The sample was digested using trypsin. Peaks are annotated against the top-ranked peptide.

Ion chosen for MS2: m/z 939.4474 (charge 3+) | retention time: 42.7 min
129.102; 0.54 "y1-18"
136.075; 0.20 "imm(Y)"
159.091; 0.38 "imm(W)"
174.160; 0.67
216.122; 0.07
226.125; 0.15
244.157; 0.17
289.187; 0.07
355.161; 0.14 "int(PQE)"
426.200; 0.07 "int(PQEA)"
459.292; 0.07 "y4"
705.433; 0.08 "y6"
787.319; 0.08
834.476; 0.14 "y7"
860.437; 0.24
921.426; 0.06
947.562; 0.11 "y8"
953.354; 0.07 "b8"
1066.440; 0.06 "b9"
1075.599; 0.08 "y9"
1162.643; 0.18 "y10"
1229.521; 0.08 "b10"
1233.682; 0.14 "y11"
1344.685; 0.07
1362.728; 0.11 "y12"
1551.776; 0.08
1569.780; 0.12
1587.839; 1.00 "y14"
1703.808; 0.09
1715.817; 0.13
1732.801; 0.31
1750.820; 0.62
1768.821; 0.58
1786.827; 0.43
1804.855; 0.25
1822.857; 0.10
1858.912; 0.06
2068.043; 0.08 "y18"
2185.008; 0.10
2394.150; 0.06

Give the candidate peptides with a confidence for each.
* TAWNEM[Oxidation]GM[Oxidation]LYPQEASQLEFVSKPK: 98%

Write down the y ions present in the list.
y4, y6, y7, y8, y9, y10, y11, y12, y14 and y18.

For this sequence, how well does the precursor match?
The calculated value is m/z 939.4472, and the resulting error is +0.2 ppm.

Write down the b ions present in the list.
b8, b9 and b10.